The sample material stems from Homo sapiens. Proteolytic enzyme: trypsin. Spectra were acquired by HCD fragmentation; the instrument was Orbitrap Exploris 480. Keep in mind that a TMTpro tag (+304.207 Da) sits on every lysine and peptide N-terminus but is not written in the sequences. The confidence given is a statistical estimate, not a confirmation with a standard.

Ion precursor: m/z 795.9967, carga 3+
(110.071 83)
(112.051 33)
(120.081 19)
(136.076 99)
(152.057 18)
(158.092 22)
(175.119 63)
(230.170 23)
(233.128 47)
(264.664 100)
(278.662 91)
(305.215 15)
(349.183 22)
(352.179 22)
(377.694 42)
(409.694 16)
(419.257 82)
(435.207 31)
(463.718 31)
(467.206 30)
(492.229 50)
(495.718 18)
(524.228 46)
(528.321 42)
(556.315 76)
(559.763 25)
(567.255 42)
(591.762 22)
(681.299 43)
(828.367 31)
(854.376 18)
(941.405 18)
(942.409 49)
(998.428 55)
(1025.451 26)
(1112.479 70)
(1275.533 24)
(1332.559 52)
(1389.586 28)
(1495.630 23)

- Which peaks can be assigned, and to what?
  175.119 y1; 349.183 y3; 567.255 y5; 681.299 y6; 828.367 y7; 942.409 y8; 419.257 b2; 556.315 b3; 278.662 b3 2+; 352.179 b4 2+; 409.694 b5 2+; 467.206 b6 2+; 495.718 b7 2+; 524.228 b8 2+; 158.092 y1-NH3; 1025.451 y9-CH4SO; 1112.479 y10-CH4SO; 1332.559 y12-CH4SO; 1389.586 y13-CH4SO; 528.321 a3; 110.071 imm H; 120.081 imm F; 136.076 imm Y; 305.215 intact tag

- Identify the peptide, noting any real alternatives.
  GGHM[Oxidation]DDGGYSM[Oxidation]NFNMSSSR
Estimated confidence: 99%

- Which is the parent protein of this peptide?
  RNA-binding motif protein, X chromosome (RBMX, P38159), residues 126 to 144; the same sequence is also encoded elsewhere (other genes: 1).

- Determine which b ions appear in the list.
  b2, b3, b4, b5, b6, b7 and b8.

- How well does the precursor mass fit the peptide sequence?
  The theoretical value, m/z 795.9988, yields a relative error of -2.6 ppm.

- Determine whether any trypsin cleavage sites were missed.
  None.